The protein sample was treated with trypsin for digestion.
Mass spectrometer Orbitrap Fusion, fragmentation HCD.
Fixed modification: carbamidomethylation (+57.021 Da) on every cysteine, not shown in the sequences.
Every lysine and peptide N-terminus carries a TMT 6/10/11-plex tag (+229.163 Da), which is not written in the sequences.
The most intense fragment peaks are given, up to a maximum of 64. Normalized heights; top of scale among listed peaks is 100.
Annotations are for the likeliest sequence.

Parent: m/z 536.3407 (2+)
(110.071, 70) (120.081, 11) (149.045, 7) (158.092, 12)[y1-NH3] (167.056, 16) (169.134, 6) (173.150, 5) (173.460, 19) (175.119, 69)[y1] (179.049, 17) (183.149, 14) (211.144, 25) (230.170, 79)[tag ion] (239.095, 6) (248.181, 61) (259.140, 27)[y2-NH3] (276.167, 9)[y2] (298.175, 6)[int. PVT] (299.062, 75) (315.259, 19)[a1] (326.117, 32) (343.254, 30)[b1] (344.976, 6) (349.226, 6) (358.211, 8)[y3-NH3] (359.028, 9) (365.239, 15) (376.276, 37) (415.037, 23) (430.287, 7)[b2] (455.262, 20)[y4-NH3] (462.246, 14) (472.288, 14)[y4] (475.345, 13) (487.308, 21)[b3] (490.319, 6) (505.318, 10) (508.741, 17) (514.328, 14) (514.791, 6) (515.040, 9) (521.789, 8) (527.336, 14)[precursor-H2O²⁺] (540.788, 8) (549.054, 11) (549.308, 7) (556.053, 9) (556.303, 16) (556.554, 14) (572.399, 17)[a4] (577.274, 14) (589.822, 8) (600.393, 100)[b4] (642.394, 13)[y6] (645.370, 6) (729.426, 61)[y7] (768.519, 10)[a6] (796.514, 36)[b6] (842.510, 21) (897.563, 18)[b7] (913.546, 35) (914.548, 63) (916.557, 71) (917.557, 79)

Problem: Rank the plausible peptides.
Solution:
* ISGLPVTR (0.99)

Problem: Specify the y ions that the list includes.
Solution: y1, y2, y4, y6 and y7.